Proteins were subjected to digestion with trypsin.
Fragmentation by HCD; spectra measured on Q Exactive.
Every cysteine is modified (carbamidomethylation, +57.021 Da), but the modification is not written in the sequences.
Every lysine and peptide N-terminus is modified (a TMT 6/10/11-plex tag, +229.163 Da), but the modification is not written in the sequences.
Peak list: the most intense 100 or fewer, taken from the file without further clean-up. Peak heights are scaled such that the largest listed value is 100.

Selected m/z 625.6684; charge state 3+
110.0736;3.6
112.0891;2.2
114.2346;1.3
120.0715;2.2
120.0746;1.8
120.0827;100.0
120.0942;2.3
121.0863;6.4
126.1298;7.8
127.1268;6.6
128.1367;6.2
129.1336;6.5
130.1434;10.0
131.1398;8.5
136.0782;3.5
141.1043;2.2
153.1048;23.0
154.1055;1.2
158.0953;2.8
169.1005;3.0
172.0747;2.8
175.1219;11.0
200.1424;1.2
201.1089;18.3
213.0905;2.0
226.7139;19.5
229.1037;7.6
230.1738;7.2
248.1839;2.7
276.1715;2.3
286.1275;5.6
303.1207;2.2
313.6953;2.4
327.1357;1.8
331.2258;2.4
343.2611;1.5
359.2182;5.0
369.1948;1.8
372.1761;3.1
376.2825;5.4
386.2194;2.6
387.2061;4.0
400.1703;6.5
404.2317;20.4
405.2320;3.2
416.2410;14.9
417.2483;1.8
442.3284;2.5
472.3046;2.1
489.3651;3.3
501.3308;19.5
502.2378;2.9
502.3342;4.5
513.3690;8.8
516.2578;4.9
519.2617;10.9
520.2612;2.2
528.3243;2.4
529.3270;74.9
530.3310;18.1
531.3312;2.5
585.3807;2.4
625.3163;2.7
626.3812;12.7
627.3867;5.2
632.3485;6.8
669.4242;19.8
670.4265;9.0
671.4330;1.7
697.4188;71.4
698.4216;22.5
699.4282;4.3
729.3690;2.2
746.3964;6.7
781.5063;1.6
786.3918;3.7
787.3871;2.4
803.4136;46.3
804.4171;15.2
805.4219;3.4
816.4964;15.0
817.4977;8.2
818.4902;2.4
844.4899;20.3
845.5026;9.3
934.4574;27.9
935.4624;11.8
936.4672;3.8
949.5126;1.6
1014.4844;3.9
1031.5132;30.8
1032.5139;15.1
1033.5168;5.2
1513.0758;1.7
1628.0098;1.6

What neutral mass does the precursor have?
1873.983 Da, found by subtracting 1.00728 from the m/z and multiplying the difference by 3.

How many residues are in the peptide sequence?
It has 15 residues.

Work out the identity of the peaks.
120.0827: immonium F
529.3270: b3
697.4188: b5
803.4136: y7
1031.5132: y9
934.4574: y8
698.4216: b5 isotope
404.2317: y3
844.4899: b6
669.4242: a5
501.3308: a3
201.1089: internal PM-CO
530.3310: b3 isotope
804.4171: y7 isotope
1032.5139: y9 isotope
816.4964: a6
416.2410: b2
935.4624: y8 isotope
175.1219: y1
519.2617: y4
130.1434: tag reporter
845.5026: b6 isotope
670.4265: a5 isotope
131.1398: tag reporter
817.4977: a6 isotope
126.1298: tag reporter
229.1037: internal PM
230.1738: tag ion
632.3485: y5
746.3964: y6
127.1268: tag reporter
400.1703: internal PMGN
129.1336: tag reporter
121.0863: immonium F isotope
128.1367: tag reporter
286.1275: internal PMG
1033.5168: y9 2nd isotope
359.2182: b1
516.2578: y9++
502.3342: a3 isotope
699.4282: b5 2nd isotope
387.2061: y3-NH3
1014.4844: y9-NH3
936.4672: y8 2nd isotope
786.3918: y7-NH3
805.4219: y7 2nd isotope
405.2320: y3 isotope
169.1005: internal PA
502.2378: y4-NH3
158.0953: y1-NH3
172.0747: internal GN
386.2194: y3-H2O
531.3312: b3 2nd isotope
787.3871: y7-NH3 isotope
331.2258: a1
818.4902: a6 2nd isotope
276.1715: y2
303.1207: internal MGN
520.2612: y4 isotope
729.3690: y6-NH3
141.1043: internal PA-CO
112.0891: immonium R-NH3
417.2483: b2 isotope
671.4330: a5 2nd isotope

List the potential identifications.
EGLPAFPMGNIDQTR - very strong, 99%

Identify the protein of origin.
Ketol-acid reductoisomerase, chloroplastic (At3g58610, Q05758), residues 420 to 434.

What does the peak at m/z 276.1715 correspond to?
Assignment for m/z 276.1715: y2, i.e. the last 2 residues (TR), charge 1+.

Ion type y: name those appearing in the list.
y1, y2, y3, y4, y5, y6, y7, y8 and y9.

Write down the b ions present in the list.
b1, b2, b3, b5 and b6.